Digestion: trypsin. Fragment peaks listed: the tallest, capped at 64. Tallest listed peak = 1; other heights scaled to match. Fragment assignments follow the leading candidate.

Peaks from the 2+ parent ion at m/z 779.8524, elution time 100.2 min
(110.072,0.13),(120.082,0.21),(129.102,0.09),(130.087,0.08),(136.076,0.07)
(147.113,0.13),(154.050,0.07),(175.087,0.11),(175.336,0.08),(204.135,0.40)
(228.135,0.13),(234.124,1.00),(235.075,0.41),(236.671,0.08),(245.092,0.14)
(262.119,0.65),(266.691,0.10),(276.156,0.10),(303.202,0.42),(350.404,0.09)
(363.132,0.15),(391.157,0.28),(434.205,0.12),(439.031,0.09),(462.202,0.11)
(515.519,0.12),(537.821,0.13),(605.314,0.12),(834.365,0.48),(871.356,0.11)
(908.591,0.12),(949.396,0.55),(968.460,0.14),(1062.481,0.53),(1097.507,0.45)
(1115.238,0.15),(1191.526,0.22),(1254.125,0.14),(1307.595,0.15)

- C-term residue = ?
  Lysine (K).

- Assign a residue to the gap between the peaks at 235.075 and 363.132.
  The two peaks differ by 128.057; this matches glutamine (Q), residue mass 128.059.

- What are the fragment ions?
  147.113 -> y1 +K, 276.156 -> y2 +E, 605.314 -> y5 +TID, 434.205 -> y7++ +DF, 968.460 -> y8 +T, 1097.507 -> y9 +E, 235.075 -> b2 +SM[Oxidation], 363.132 -> b3 +Q, 462.202 -> b4 +V, 129.102 -> y1-H2O, 130.087 -> y1-NH3, 1307.595 -> y11-NH3, 120.082 -> imm. F

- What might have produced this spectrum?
  SM[Oxidation]QVETDFTIDEK (very strong, 99%)

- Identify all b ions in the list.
  b2, b3 and b4.

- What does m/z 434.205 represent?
  The peak at m/z 434.205 is assigned to y7++, which represents the last 7 residues (DFTIDEK), charge 2+.